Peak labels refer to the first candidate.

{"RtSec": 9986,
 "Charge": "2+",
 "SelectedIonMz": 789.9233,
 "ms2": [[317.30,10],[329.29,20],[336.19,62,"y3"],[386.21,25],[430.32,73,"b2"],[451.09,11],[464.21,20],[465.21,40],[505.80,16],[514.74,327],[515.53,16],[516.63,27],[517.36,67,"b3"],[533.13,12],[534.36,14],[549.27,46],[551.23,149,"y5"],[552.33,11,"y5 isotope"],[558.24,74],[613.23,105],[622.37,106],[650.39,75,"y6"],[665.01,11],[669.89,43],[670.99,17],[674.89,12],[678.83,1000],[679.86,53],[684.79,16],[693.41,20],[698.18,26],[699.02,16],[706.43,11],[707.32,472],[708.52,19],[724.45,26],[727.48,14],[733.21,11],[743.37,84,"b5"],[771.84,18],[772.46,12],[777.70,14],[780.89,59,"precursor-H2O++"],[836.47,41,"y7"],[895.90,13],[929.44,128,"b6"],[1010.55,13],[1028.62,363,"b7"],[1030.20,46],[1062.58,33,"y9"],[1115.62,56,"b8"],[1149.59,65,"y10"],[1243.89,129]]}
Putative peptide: [TMT6plex]-SISPEWVSQLGF 99%
Modifications: a TMT 6/10/11-plex tag on the N-terminus
Calculated mass: 1577.8292 Da
Intensity explained: 31%
Cleavages seen: 7 of 11
Protein: Narbonolide/10-deoxymethynolide synthase PikA1 (PAPYR_8948, A0ABQ8U9J5)
Position in protein: 130-141
Order not fixed by the main ion series: S1-I2, P4-E5, L10-F12

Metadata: Material from Paratrimastix pyriformis was analysed. Sample conditions: material: cells; tmt channels: differential centrifugation subcellular fractions (LOPIT). The protein sample was treated with trypsin for digestion. Fragment spectra were generated by CID and measured on Orbitrap Fusion. Fragment m/z values are accurate only to about 0.5.